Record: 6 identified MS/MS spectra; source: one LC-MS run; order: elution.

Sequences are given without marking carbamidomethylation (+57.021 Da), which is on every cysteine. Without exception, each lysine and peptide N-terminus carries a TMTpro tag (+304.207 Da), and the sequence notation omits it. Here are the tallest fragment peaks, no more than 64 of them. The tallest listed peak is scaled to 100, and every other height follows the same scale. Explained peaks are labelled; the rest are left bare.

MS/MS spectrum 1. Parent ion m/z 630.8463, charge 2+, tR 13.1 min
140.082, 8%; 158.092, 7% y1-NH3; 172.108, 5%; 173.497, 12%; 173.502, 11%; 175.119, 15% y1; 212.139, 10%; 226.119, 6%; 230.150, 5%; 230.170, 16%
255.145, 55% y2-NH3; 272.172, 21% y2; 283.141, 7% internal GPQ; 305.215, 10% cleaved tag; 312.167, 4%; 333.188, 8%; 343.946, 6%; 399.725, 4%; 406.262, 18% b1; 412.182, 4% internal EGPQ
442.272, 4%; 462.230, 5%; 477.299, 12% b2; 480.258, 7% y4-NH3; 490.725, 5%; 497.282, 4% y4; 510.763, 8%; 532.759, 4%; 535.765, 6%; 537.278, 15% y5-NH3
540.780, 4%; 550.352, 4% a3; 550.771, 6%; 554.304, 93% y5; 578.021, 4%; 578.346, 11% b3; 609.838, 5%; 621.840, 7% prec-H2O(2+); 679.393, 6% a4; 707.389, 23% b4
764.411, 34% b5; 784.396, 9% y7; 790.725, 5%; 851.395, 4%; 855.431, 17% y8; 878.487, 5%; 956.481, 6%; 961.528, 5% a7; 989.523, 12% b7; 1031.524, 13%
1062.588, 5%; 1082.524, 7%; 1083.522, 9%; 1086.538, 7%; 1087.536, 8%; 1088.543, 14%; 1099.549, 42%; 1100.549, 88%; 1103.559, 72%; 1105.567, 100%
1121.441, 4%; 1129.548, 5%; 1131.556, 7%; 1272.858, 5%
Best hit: TATEGPQPR, probability 99%
Mods: only the fixed ones
Theoretical neutral mass: 1259.6795 Da
Intensity explained: 42%
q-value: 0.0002

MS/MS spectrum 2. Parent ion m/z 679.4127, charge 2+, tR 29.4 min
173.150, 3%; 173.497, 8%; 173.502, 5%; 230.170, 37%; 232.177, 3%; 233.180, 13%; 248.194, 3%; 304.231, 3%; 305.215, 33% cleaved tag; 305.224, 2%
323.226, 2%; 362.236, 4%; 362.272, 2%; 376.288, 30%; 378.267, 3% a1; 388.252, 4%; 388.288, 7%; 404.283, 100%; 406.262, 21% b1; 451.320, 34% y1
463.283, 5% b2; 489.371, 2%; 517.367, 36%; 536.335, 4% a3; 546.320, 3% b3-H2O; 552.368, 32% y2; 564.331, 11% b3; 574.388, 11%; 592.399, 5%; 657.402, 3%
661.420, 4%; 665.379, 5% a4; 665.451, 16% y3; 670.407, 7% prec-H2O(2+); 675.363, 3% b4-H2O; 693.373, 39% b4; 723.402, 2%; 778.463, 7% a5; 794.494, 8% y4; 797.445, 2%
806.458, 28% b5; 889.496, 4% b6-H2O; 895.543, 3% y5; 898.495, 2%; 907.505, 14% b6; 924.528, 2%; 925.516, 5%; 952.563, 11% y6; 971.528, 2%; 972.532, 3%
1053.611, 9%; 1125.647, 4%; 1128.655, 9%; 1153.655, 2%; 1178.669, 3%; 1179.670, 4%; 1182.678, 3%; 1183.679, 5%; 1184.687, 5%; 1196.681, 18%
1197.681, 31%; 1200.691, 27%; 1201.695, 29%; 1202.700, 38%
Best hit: TGTEITK, probability 99%
Mods: only the fixed ones
Theoretical neutral mass: 1356.8110 Da
Intensity explained: 37%
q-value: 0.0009

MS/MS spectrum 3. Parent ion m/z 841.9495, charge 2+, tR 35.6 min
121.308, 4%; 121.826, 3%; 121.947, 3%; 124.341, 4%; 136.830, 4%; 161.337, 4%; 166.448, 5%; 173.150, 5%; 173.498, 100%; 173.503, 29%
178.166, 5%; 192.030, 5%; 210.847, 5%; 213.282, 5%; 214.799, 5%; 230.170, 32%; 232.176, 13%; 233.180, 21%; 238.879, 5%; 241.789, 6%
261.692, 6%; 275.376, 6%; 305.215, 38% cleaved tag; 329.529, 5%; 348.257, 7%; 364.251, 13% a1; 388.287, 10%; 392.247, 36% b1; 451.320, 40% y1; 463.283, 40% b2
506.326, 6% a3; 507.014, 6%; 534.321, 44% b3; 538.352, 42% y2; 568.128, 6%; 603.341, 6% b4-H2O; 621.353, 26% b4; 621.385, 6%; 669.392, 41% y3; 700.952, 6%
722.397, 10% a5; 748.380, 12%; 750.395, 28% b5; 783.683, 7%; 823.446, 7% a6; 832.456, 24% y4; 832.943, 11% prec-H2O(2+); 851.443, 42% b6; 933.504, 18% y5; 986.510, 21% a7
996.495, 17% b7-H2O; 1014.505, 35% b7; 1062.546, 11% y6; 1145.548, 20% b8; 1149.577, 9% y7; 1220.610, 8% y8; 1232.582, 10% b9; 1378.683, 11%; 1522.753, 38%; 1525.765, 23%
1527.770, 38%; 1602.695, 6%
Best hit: SAASETYMSK, probability 99%
Mods: only the fixed ones
Theoretical neutral mass: 1681.8842 Da
Intensity explained: 57%
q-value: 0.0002

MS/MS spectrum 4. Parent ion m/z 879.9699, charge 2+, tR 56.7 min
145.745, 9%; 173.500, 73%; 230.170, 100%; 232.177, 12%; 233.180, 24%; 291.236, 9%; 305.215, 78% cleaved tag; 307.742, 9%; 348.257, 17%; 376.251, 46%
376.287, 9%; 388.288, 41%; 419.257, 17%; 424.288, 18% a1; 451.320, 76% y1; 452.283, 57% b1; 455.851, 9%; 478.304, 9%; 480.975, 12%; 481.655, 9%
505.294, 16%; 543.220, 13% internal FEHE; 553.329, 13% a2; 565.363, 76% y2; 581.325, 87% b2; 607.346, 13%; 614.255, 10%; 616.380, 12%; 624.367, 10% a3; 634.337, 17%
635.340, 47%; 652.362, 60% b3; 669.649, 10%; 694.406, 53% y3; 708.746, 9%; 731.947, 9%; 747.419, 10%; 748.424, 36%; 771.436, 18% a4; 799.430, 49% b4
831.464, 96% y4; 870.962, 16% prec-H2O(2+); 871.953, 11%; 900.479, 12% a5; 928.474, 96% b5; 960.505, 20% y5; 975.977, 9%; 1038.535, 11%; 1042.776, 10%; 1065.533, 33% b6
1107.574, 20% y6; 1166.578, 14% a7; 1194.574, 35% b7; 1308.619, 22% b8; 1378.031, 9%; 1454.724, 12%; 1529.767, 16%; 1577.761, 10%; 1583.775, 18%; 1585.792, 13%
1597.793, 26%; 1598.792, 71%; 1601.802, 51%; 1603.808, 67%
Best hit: FEAFEHENK, probability 99%
Mods: only the fixed ones
Theoretical neutral mass: 1757.9234 Da
Intensity explained: 51%
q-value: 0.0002

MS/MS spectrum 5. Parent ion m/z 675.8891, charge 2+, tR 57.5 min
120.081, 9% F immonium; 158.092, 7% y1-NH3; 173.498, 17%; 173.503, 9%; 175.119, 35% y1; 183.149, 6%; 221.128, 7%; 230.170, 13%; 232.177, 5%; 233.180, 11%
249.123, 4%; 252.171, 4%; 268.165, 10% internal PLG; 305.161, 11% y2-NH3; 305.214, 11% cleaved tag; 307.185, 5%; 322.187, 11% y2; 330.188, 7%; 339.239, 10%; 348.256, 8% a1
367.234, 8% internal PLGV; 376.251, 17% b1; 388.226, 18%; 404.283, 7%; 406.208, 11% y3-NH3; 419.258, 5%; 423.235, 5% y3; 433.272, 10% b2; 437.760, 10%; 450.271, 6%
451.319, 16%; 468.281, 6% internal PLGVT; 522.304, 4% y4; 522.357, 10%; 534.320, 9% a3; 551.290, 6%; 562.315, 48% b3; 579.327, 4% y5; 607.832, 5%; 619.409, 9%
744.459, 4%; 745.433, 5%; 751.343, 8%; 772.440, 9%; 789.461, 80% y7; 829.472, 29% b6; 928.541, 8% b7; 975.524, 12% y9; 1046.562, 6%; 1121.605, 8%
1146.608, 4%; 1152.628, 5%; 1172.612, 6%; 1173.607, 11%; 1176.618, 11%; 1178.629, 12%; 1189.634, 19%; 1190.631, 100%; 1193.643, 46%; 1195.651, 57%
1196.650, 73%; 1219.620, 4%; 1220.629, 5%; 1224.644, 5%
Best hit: AGEPLGVTFR, probability 99%
Mods: only the fixed ones
Theoretical neutral mass: 1349.7628 Da
Intensity explained: 37%
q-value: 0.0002

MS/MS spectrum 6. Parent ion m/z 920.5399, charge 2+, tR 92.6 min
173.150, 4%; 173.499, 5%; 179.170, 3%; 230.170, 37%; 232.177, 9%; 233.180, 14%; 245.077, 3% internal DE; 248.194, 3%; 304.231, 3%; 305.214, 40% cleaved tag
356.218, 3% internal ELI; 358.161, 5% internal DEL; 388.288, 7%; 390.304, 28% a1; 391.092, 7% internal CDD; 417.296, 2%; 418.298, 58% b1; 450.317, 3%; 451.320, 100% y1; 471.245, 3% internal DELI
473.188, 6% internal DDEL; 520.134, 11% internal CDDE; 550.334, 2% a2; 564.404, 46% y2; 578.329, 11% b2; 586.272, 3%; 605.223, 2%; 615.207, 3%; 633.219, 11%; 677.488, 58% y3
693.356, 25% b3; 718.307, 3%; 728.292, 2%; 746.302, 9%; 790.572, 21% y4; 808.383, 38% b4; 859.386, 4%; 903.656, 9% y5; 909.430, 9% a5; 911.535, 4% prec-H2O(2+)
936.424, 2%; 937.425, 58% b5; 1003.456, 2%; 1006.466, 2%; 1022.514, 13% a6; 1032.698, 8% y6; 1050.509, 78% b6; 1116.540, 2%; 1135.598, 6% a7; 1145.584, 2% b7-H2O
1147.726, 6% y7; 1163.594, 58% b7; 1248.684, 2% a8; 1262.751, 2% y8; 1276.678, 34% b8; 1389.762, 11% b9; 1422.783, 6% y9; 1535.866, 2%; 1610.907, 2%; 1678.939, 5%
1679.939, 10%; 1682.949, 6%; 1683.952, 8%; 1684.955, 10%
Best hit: ICDDELILIK, probability 99%
Mods: only the fixed ones
Theoretical neutral mass: 1839.0673 Da
Intensity explained: 81%
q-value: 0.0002

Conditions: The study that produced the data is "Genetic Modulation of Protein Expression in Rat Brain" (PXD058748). Species of origin: Rattus norvegicus. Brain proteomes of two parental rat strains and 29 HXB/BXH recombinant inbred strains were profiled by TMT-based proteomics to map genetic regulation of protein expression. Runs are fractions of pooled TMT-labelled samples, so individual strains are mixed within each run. Sample details: material: whole brain. Enzyme used for proteolysis: trypsin. Acquisition: HCD on Orbitrap Fusion.